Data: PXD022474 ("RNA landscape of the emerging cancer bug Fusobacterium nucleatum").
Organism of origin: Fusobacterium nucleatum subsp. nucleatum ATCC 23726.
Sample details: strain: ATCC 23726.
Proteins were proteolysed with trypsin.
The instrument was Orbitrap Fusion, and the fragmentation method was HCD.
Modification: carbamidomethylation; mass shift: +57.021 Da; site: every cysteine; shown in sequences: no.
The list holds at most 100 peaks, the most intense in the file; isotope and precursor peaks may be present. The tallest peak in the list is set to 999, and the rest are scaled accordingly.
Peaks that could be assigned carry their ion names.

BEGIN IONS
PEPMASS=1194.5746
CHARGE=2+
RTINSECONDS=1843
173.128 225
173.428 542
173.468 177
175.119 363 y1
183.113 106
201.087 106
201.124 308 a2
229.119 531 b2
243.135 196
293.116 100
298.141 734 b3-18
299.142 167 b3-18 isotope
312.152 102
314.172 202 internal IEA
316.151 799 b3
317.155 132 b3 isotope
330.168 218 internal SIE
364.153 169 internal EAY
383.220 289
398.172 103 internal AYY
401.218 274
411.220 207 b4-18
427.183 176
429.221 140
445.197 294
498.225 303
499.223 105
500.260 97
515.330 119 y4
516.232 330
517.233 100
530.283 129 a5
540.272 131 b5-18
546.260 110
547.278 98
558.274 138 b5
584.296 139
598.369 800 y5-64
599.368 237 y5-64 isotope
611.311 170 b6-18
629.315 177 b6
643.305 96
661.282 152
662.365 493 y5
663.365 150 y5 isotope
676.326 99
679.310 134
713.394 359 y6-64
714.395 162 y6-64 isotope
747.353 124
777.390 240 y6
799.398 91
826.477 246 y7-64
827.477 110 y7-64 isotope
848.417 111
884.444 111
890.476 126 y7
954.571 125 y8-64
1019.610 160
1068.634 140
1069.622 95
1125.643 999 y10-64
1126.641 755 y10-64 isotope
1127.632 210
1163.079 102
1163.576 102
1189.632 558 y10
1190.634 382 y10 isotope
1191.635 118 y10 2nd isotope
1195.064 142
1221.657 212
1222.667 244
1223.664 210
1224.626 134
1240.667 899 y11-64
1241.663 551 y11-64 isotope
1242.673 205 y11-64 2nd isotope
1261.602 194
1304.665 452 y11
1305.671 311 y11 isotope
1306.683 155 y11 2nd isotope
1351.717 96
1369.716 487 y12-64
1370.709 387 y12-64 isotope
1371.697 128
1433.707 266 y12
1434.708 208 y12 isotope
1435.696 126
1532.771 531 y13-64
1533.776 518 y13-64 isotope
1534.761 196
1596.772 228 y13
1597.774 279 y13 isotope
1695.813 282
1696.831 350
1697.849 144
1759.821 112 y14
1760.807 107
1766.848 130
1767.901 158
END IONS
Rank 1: LDSIEAYYEN(+0.98)GNKIDM(+15.99)NLLR (confidence 99%)
Calculated mass: 2387.1315 Da
Bond coverage: 13 of 19
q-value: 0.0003
From protein: MORN repeat protein (HMPREF0397_0213, D5RAH8)
Taxon: Fusobacterium nucleatum
Order not shown by the fragments: L1-D2, I4-E5, G11-K13, N17-L19